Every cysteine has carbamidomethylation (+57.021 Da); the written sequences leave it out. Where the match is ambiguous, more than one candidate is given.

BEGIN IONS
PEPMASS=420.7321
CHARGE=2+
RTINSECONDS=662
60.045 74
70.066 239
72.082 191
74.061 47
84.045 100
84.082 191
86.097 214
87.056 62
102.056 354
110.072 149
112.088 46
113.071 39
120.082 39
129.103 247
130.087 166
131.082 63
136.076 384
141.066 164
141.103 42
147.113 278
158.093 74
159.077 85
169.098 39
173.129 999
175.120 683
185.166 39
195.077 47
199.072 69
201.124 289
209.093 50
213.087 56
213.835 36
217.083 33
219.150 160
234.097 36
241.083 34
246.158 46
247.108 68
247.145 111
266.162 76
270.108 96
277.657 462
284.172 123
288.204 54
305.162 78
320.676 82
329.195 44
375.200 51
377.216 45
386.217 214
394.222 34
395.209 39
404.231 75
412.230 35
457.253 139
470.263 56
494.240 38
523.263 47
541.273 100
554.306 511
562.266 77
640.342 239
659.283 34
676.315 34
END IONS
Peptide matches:
1. SLVEQHK [99%]
PTMs: none; Monoisotopic mass: 839.4501 Da; Cleavages seen: 6 of 6; Measured neutral mass: 839.450 Da; Order not shown by the fragments: none
Peaks accounted for:
| m/z | ion |
|---|---|
| 60.05 | a1 |
| 72.08 | immonium V |
| 84.05 | immonium E-H2O |
| 84.08 | immonium K-NH3 |
| 86.10 | immonium L/I |
| 102.06 | immonium E |
| 110.07 | immonium H |
| 129.10 | y1-H2O |
| 130.09 | y1-NH3 |
| 147.11 | y1 |
| 173.13 | a2 |
| 201.12 | b2 |
| 266.16 | y2-H2O |
| 284.17 | y2 |
| 320.68 | y5(2+) |
| 377.22 | y6(2+) |
| 394.22 | y3-H2O |
| 395.21 | y3-NH3 |
| 412.23 | y3 |
| 470.26 | int. LVEQ |
| 494.24 | int. VEQH |
| 523.26 | y4-H2O |
| 541.27 | y4 |
| 640.34 | y5 |

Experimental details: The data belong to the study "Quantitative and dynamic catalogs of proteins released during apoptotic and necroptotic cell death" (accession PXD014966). The sample was obtained from Homo sapiens. Sample details: time: 7 h; method: label-free. The enzyme used for digestion was trypsin. The peptide ions were fragmented by HCD.